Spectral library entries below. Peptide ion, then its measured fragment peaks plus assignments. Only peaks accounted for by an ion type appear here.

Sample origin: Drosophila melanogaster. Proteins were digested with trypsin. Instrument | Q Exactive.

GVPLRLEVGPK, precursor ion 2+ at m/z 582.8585
84.04(99) = Imm-E-H2O, 84.08(335) = Imm-K-NH3, 86.10(1000) = Imm-L/I, 102.06(82) = Imm-E, 129.10(774) = a2,
130.09(124) = y1-NH3, 147.11(205) = y1, 155.08(36) = internal-GP, 157.10(81) = b2, 244.17(134) = y2,
301.19(144) = y3, 400.25(116) = y4, 496.30(93) = y9-NH3++, 504.81(789) = y9++, 609.37(59) = internal-PLRLE,
765.47(142) = b7, 864.53(76) = b8, 921.55(137) = b9, 1008.62(211) = y9
Assignment confidence: 0.99

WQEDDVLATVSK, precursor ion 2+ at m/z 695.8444
101.07(188) = Imm-Q, 129.10(1000) = y1-H2O, 130.09(197) = y1-NH3, 147.11(441) = y1, 159.09(948) = Imm-W,
234.14(258) = y2, 298.12(261) = b2-NH3, 315.14(156) = b2, 434.26(215) = y4, 505.30(210) = y5,
593.80(149) = y11-H2O++, 618.38(194) = y6, 832.47(70) = y8, 947.51(84) = y9, 1076.55(421) = y10,
1187.58(284) = y11-NH3
Assignment confidence: 0.99